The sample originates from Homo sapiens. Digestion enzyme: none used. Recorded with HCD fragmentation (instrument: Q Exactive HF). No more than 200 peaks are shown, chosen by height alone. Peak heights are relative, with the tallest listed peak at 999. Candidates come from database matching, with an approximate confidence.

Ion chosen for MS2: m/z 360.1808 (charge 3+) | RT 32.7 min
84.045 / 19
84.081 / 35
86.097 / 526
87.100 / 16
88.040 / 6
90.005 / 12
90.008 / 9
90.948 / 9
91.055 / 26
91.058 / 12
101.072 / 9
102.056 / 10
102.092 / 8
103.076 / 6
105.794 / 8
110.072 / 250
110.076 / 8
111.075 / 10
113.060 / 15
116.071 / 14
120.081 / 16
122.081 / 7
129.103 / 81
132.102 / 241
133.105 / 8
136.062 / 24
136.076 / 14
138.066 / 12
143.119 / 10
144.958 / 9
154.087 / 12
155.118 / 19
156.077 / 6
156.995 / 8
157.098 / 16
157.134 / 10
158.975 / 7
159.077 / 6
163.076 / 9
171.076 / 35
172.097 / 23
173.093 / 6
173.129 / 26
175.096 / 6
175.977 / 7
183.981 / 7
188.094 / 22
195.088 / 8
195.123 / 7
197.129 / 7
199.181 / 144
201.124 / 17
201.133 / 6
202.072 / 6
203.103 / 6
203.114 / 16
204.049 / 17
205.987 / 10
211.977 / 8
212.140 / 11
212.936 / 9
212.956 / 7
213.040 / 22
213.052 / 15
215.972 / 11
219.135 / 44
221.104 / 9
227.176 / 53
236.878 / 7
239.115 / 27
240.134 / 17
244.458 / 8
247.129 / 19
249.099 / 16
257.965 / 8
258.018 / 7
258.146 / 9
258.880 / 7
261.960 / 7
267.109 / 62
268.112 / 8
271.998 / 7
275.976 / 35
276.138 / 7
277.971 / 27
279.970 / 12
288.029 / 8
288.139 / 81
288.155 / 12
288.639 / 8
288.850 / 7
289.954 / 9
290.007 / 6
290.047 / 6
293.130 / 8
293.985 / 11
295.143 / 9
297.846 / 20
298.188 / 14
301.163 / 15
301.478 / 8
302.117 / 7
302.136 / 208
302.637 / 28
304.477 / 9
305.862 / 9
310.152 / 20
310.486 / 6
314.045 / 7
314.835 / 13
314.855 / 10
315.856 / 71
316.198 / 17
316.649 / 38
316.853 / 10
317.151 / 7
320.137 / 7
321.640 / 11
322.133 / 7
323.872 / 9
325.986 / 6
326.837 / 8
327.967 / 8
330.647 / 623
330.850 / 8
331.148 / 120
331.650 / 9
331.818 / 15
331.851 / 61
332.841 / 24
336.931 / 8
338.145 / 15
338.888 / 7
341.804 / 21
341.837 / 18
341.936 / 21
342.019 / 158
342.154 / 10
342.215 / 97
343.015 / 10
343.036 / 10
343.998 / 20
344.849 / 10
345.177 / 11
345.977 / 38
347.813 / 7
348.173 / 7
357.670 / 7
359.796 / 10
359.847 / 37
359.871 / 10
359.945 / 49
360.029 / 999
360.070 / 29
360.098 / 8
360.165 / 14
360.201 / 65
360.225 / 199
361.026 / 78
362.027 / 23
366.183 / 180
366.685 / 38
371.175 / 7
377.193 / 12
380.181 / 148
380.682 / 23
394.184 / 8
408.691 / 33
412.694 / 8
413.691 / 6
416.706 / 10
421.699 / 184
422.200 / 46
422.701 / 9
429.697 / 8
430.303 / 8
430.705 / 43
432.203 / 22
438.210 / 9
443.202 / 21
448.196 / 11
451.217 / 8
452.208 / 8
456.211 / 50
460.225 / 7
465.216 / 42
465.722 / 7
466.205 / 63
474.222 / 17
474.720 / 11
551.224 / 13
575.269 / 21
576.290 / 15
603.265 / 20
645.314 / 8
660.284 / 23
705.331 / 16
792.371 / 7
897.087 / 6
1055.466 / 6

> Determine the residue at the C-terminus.
L/I = leucine or isoleucine.

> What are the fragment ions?
330.647 (b6^2); 86.097 (imm L/I); 110.072 (imm H); 132.102 (y1); 302.136 (b5^2); 421.699 (b8-H2O^2); 380.181 (b7^2); 331.148 (b6^2 M+1); 129.103 (int GV-CO); 466.205 (b4); 267.109 (b2); 422.200 (b8-H2O^2 M+1); 219.135 (y2); 430.705 (b8^2); 465.216 (b9-H2O^2); 302.637 (b5^2 M+1); 239.115 (a2); 660.284 (b6); 380.682 (b7^2 M+1); 575.269 (a5); 603.265 (b5); 310.152 (a3); 84.045 (imm E-H2O); 201.124 (y2-H2O); 474.222 (b9^2); 240.134 (int GVT-H2O); 87.100 (imm L/I M+1); 249.099 (b2-H2O); 157.098 (int GV); 338.145 (b3); 288.155 (int VTS); 345.177 (int GVTS); 474.720 (b9^2 M+1); 448.196 (b4-H2O); 321.640 (b6-H2O^2); 102.056 (imm E); 111.075 (imm H M+1); 258.146 (int GVT); 331.650 (b6^2 M+2); 438.210 (a4); 422.701 (b8-H2O^2 M+2); 101.072 (imm Q); 268.112 (b2 M+1); 394.184 (int AQHG); 195.088 (int HG); 133.105 (y1 M+1); 293.130 (b5-H2O^2); 320.137 (b3-H2O); 322.133 (b6-NH3^2); 465.722 (b9-H2O^2 M+1); 371.175 (b7-H2O^2)

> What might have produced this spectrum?
HEAQHGVTSL
How sure: 0.99

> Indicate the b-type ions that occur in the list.
b2, b3, b4, b5, b6, b7, b8 and b9.

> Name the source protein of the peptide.
POZ-, AT hook-, and zinc finger-containing protein 1 (PATZ1, Q9HBE1), residues 310 to 319.